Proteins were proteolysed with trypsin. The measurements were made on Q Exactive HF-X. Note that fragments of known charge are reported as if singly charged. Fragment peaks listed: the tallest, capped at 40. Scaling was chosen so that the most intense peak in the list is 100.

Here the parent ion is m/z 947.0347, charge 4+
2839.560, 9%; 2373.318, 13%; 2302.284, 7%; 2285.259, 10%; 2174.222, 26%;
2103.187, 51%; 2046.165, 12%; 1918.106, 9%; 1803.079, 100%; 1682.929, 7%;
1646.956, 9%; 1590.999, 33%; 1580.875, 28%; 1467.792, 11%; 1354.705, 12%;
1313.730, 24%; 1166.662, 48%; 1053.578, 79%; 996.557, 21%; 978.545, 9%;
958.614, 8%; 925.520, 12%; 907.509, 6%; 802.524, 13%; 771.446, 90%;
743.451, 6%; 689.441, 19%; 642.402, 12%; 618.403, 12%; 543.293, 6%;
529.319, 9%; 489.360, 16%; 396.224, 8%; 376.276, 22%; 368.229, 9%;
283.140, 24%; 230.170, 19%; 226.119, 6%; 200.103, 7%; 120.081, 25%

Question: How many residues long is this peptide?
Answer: The peptide is 31 residues long.

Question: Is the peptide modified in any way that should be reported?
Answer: Yes (a TMT 6/10/11-plex tag on the N-terminus, a TMT 6/10/11-plex tag on K22 and a TMT 6/10/11-plex tag on K31).

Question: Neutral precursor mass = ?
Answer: 3784.110 Da. Working: subtract the proton mass 1.00728 from the m/z, then multiply by 4.

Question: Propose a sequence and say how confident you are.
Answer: [TMT6plex]-GLELEPGAGLFVAQAGGADPDK[TMT6plex]FQGVIAELK[TMT6plex]
Posterior probability: 99%
Alternatives: none close

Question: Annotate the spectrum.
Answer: 120.081 = immonium F | 200.103 = int AQ | 226.119 = int PGA | 230.170 = intact tag | 283.140 = int PGAG | 376.276 = y1 | 396.224 = int PGAGL | 489.360 = y2 | 529.319 = b3 | 543.293 = int PGAGLF | 618.403 = y3 | 642.402 = b4 | 689.441 = y4 | 743.451 = a5 | 771.446 = b5 | 802.524 = y5 | 907.509 = b7-18 | 925.520 = b7 | 958.614 = y7 | 978.545 = b8-18 | 996.557 = b8 | 1053.578 = b9 | 1166.662 = b10 | 1313.730 = b11 | 1590.999 = y10 | 1682.929 = b15 | 1803.079 = y12 | 1918.106 = y13 | 2046.165 = y15 | 2103.187 = y16 | 2174.222 = y17 | 2285.259 = y18-17 | 2302.284 = y18 | 2373.318 = y19

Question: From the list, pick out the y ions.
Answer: y1, y2, y3, y4, y5, y7, y10, y12, y13, y15, y16, y17, y18 and y19.

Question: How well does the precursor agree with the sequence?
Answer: Since the calculated m/z is 947.0328, the error works out to +2.0 ppm.